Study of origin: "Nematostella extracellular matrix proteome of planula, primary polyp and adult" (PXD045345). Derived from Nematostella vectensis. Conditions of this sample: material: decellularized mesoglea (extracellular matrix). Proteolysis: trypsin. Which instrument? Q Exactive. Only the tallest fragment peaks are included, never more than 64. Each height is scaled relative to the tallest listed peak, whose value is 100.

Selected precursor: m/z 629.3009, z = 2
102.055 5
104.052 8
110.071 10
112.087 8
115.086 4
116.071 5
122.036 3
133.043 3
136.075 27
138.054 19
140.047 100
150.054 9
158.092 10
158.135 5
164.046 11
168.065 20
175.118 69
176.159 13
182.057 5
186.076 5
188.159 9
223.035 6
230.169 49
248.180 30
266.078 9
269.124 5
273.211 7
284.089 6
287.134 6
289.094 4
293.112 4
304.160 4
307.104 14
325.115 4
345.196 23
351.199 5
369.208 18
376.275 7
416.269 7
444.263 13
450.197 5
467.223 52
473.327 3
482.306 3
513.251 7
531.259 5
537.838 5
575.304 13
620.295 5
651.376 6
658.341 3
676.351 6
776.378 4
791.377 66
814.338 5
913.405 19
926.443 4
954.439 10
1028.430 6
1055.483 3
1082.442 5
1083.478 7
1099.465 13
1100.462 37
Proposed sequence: (+229.16)-DVMTDYER
Chance of being right: 99%
Mods: a TMT 6/10/11-plex tag on the N-terminus; Molecular formula: C50[13C]4H85N12[15N]O19S; Precursor mass error: -3.0 ppm; Bonds covered: 7 of 7; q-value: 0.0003; Protein: PX domain-containing protein (NEMVEDRAFT_v1g246794, A7SQP0); Residues: 380-387; Measured neutral mass: 1256.587 Da; Residues the ladder does not order: none
Peak assignments: 102.055 -> Imm-E, 104.052 -> Imm-M, 112.087 -> Imm-R-NH3, 136.075 -> Imm-Y, 158.092 -> y(1)-NH3, 175.118 -> y(1), 230.169 -> tag ion, 287.134 -> y(2)-NH3, 293.112 -> int. YE, 304.160 -> y(2), 345.196 -> b(1), 416.269 -> a(2), 444.263 -> b(2), 450.197 -> y(3)-NH3, 467.223 -> y(3), 575.304 -> b(3), 620.295 -> parent-H2O^2+, 658.341 -> b(4)-H2O, 676.351 -> b(4), 791.377 -> b(5), 814.338 -> y(6), 913.405 -> y(7), 926.443 -> a(6), 954.439 -> b(6), 1055.483 -> a(7), 1083.478 -> b(7)